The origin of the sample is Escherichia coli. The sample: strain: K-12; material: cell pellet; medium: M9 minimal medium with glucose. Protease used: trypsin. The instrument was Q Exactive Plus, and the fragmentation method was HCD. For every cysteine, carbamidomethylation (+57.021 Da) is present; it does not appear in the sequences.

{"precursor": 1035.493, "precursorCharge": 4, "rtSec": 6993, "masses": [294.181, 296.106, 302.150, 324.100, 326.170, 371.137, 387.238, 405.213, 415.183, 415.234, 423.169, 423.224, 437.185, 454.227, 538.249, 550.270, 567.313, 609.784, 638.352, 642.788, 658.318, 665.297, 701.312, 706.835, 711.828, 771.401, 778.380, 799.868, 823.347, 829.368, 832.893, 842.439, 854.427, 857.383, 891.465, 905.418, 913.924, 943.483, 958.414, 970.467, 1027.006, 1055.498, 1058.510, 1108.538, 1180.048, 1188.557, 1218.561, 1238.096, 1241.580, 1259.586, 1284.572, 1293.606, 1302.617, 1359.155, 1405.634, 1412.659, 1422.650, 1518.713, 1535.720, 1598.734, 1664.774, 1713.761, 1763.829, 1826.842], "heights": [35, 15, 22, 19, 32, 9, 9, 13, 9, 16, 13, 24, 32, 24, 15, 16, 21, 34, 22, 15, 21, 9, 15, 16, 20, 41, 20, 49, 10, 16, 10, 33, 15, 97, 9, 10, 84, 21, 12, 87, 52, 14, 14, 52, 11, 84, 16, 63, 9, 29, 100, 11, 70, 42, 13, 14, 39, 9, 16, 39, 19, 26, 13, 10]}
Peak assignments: y2 +FK (294.18); y3 +E (423.22); y4 +D (538.25); y5 +Y (701.31); y6 +Q (829.37); y7 +E (958.41); y10 +PTQ (1284.57); y10++ (642.79); y11 +K (1412.66); y11++ (706.84); y13 +GE (1598.73); y13++ (799.87); y14 +N(+0.98) (1713.76); y14++ (857.38); y15 +L (1826.84); y15++ (913.92); y16++ +L (970.47); y17++ +I (1027.01); y18++ +Y (1108.54); y19++ +C (1188.56); y20++ +V (1238.10); y21++ +E (1302.62); y22++ +L (1359.16); b3 +GFP (302.15); b4 +I (415.23); b6 +DQ (658.32); b7 +L (771.40); b8 +A (842.44); b9 +T (943.48); b10 +D (1058.51); b12 +SN (1259.59); b13 +Y (1422.65); b14 +L (1535.72); b15 +E (1664.77); b16 +V (1763.83); y3-H2O (405.21); y15-NH3++ (905.42); y19-NH3++ (1180.05); y21-H2O++ (1293.61); b12-H2O (1241.58); b13-NH3 (1405.63); b14-NH3 (1518.71); a4 (387.24); internal-CY-CO (296.11); internal-CY (324.10); internal-PID (326.17); internal-LN(+0.98)GE (415.18); internal-VCY (423.17); internal-CYI (437.19); internal-PIDQ (454.23); internal-CYIL (550.27); internal-PIDQL (567.31); internal-PIDQLA (638.35)
Best hit: GFPIDQLATDSNYLEVCYILLN(+0.98)GEKPTQEQYDEFK
Certainty: 0.99
Other candidates: none in contention
Elemental formula: C186H276N42O63S
Explained intensity: 90%
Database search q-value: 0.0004
From protein: Citrate synthase (gltA, P0ABH7)